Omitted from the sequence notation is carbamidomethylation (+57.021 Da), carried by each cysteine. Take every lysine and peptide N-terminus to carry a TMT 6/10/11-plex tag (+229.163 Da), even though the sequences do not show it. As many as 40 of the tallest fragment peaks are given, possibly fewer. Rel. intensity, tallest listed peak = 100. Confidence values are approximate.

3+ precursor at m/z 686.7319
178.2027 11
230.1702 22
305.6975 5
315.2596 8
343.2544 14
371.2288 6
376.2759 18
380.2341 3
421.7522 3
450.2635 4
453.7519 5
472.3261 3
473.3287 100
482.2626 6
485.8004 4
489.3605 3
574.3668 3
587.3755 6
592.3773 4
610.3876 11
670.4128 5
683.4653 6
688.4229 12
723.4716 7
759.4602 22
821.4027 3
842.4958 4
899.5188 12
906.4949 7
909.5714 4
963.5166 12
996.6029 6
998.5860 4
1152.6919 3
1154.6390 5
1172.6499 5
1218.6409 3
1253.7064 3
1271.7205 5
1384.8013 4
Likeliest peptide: LPFTAM(ox)GVSSVIHPK, secure, 99%
Modified residues: oxidation on M6 | Monoisotopic mass: 2057.1749 Da | Error: -0.5 ppm | Share of listed intensity explained: 82% | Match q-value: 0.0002 | Protein: Oxygen-dependent coproporphyrinogen-III oxidase, mitochondrial (Cpox, P36552) | Location: 225-239
Explained peaks:
| m/z | ion |
|---|---|
| 230.17 | tag ion |
| 305.70 | y3^2 |
| 315.26 | a1 |
| 343.25 | b1 |
| 376.28 | y1 |
| 473.33 | y2 |
| 587.38 | b3 |
| 592.38 | y3-H2O |
| 610.39 | y3 |
| 670.41 | b4-H2O |
| 688.42 | b4 |
| 723.47 | y4 |
| 759.46 | b5 |
| 842.50 | b6-CH4SO |
| 899.52 | b7-CH4SO |
| 906.49 | b6 |
| 909.57 | y6 |
| 963.52 | b7 |
| 996.60 | y7 |
| 998.59 | b8-CH4SO |
| 1152.69 | y9 |
| 1172.65 | b10-CH4SO |
| 1218.64 | b10-H2O |
| 1271.72 | b11-CH4SO |
| 1384.80 | b12-CH4SO |

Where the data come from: Species: Mus musculus. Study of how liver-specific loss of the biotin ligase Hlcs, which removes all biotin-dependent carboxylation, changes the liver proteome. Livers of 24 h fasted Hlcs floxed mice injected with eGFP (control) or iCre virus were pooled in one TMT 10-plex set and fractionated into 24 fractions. Experimental condition: run type: fraction series; material: liver; genotype: Hlcs floxed; time: 24 h fasted; tmt mix: eGFP-injected control and iCre-injected Hlcs liver knockout; fraction: 12. Proteolytic enzyme: trypsin. MS2 spectra: HCD, acquired on Orbitrap Fusion Lumos.